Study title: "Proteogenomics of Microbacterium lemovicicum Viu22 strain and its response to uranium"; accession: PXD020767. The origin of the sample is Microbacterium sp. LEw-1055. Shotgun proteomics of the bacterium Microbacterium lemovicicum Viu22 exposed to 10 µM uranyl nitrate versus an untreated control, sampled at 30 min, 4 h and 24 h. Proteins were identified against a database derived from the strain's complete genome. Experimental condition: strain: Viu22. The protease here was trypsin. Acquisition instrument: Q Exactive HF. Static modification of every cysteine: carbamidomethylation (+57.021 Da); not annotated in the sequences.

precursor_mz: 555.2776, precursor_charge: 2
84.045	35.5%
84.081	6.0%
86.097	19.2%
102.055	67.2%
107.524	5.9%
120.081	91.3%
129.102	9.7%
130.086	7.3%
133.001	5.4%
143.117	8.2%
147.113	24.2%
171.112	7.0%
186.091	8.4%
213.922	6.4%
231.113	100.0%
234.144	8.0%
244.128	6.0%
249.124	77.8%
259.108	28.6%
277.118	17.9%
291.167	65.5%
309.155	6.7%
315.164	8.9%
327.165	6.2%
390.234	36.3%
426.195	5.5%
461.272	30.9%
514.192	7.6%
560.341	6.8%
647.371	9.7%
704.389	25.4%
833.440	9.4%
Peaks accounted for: y1 +K at 147.113; y2 +S at 234.144; y3 +G at 291.167; y4 +V at 390.234; y5 +A at 461.272; y6 +V at 560.341; y7 +S at 647.371; y8 +G at 704.389; y9 +E at 833.440; b2 +EF at 277.118; y1-H2O at 129.102; y1-NH3 at 130.086; b2-H2O at 259.108; a1 at 102.055; a2 at 249.124; internal-VA-CO at 143.117; internal-VA at 171.112; internal-GSV at 244.128; internal-GSVA at 315.164; immonium E-H2O at 84.045; immonium K-NH3 at 84.081; immonium F at 120.081
Top candidate: EFEGSVAVGSK
Assignment confidence: very strong
Next best: none close
Modifications: none
Calculated mass: 1108.5401 Da
Error: +0.5 ppm
Bond coverage: 9 of 10
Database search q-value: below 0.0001
Observed mass: 1108.541 Da
Residues the ladder does not order: E1-F2